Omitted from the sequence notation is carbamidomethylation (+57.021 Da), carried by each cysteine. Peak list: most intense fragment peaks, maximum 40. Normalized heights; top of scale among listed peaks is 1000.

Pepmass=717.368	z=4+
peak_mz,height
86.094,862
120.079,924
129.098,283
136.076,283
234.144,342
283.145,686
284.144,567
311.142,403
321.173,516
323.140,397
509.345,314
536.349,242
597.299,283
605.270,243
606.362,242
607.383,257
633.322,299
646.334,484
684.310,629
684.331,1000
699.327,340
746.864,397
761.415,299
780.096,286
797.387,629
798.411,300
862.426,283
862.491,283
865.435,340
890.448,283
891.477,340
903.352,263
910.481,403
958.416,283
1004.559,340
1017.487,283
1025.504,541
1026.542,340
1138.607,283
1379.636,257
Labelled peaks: imm L/I 86.09; imm F 120.08; y2 234.14; y3 321.17; b3-H2O 323.14; y5 597.30; b6-H2O 605.27; internal PPLNLA 606.36; y6 684.31; b13 2+ 699.33; b14-H2O 2+ 746.86; y7 797.39; y8 910.48; b9-H2O 958.42; y9 1025.50; y10 1138.61; b13-H2O 1379.64
Candidates: {"EPNPQGESHPPLNLAFLDILSEFSSK": "high"}
Mods: none
Monoisotopic mass: 2865.4185 Da
Intensity explained: 47%
Backbone bonds with an ion: 9 of 25
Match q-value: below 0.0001
Stretches of unproven order: E1-N13, L14-F16, E22-F23, S25-K26

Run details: The biological material was derived from Homo sapiens. Conditions of this sample: material: induced pluripotent stem cells; strain: 32R1-P32. Proteolytic enzyme: trypsin. Data were collected on TripleTOF 5600.